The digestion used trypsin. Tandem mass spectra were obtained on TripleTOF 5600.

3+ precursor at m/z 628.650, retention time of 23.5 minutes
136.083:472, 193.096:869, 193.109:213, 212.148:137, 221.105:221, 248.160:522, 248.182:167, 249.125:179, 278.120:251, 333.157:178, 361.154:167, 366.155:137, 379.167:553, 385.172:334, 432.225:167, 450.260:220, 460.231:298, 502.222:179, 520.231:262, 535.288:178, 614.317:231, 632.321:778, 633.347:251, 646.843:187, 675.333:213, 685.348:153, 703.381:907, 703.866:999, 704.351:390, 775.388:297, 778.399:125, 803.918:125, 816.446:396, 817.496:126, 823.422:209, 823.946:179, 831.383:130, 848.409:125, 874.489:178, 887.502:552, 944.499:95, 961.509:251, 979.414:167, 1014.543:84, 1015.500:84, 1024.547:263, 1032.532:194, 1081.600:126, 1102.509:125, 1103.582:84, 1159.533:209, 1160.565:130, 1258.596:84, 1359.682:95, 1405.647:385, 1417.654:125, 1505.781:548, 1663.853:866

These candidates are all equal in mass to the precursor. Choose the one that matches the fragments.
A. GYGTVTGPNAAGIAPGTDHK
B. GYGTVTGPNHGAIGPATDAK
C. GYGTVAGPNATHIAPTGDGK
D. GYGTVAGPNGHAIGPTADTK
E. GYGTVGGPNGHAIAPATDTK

Option E, GYGTVGGPNGHAIAPATDTK.

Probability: 0.99
Peak annotations:
y15++	703.866
y7	703.381
a2	193.096
y18	1663.853
y6	632.321
b4	379.167
y9	887.502
y16	1505.781
y2	248.160
y8	816.446
internal-PATD	385.172
b5-H2O	460.231
y10	1024.547
b3	278.120
y6-H2O	614.317
b15++	675.333
y18-H2O++	823.422
y13++	646.843
y18-NH3++	823.946
y5	535.288
b4-H2O	361.154
b11-H2O	979.414
y7-H2O	685.348
y11	1081.600
y17++	803.918